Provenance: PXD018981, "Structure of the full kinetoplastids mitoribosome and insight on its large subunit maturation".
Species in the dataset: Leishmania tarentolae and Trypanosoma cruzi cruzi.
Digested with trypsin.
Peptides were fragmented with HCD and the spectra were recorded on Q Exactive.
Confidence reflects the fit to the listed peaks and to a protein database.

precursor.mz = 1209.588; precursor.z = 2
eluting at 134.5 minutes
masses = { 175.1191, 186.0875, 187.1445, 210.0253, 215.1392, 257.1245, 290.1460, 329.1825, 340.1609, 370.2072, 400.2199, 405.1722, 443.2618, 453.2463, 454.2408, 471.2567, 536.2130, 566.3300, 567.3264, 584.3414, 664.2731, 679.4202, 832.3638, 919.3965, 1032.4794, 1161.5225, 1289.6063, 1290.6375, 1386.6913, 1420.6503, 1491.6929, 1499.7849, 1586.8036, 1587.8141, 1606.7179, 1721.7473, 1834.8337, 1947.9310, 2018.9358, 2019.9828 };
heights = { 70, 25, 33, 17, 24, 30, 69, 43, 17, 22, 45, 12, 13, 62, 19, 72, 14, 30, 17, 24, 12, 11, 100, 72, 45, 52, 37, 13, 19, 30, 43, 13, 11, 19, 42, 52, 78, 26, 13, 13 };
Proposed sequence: TINAAILDDAMKELSPAQMDDR (prob. 99%)
Molecular formula: C100H168N28O37S2 | Theoretical neutral mass: 2417.1567 Da | Share of listed intensity explained: 92% | Bond coverage: 19 of 21 | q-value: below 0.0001 | Organism: Leishmania tarentolae | Measured neutral mass: 2417.161 Da | Residues the ladder does not order: T1-I2, P16-A17
Peak identities: y_1 = 175.1191 | NA internal = 186.0875 | a_2 = 187.1445 | b_2 = 215.1392 | NAA internal = 257.1245 | y_2 = 290.1460 | b_3 = 329.1825 | INAA internal = 370.2072 | b_4 = 400.2199 | y_3 = 405.1722 | a_5 = 443.2618 | b_5-H2O = 453.2463 | b_5 = 471.2567 | y_4 = 536.2130 | b_6-H2O = 566.3300 | b_6 = 584.3414 | y_5 = 664.2731 | b_7-H2O = 679.4202 | y_7 = 832.3638 | y_8 = 919.3965 | y_9 = 1032.4794 | y_10 = 1161.5225 | y_11 = 1289.6063 | b_13 = 1386.6913 | y_12 = 1420.6503 | y_13 = 1491.6929 | b_14 = 1499.7849 | b_15 = 1586.8036 | b_15 13C = 1587.8141 | y_14 = 1606.7179 | y_15 = 1721.7473 | y_16 = 1834.8337 | y_17 = 1947.9310